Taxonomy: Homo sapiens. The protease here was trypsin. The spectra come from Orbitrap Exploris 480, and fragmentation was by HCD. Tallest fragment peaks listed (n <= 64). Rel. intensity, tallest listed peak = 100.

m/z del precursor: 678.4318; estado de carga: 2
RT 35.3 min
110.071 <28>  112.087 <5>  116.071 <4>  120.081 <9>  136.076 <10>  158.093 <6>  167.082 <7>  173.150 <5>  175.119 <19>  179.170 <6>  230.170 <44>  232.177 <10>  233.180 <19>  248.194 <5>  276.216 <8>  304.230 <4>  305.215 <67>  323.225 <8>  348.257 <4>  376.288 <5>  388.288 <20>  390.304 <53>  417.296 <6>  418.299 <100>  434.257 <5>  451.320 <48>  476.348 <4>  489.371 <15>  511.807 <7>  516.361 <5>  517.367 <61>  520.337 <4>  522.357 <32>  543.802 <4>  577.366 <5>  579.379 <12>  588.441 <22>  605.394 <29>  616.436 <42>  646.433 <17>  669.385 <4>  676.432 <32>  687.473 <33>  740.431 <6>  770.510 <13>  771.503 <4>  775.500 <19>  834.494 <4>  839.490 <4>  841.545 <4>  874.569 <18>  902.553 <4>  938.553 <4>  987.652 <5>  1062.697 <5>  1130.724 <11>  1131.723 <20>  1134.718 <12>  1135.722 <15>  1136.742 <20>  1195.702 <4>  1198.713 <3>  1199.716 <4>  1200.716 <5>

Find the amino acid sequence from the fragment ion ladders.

With a charge of 2+, the precursor at m/z 678.4318 amounts to 1354.849 Da as a neutral molecule.

y ladder, starting at 19.018 for water plus a proton, read from the C-terminus:
y1 451.320: +432.302 = K(+304.21)
y2 522.357: +71.037 = A
y4 740.431: +218.074 = perhaps A + M(+15.99), or M + S (order unknown)
The last y ion falls 615.43 short of MH+, which corresponds to a gap (residues unknown)

b ladder (N-terminus first), start = proton (1.007):
b1 418.299: +417.292 = L/I with the terminal +304.21
b2 517.367: +99.068 = V
b3 616.436: +99.069 = V
b4 687.473: +71.037 = A
Subtracting water and the last b ion from MH+: 650.37 = a gap (residues unknown)

Between the cleavages of b 687.473 and y 522.357, by the precursor mass: 147.03 = M(+15.99)

(+304.21)-IVVAM(+15.99)AK(+304.21) is the matched peptide, and its calculated mass is 1354.850 Da. Note that the steps do not separate L from I.

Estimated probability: 99%
Fragment matches: 451.32: y1 +K(+304.21) | 522.36: y2 +A | 740.43: y4 +AM(+15.99) | 418.30: b1 +(+304.21)-I | 517.37: b2 +V | 616.44: b3 +V | 687.47: b4 +A | 605.39: y3-CH4SO | 676.43: y4-CH4SO | 775.50: y5-CH4SO | 874.57: y6-CH4SO | 770.51: b5-CH4SO | 841.55: b6-CH4SO | 390.30: a1 | 489.37: a2 | 588.44: a3 | 646.43: prec-CH4SO^2 | 305.22: tag ion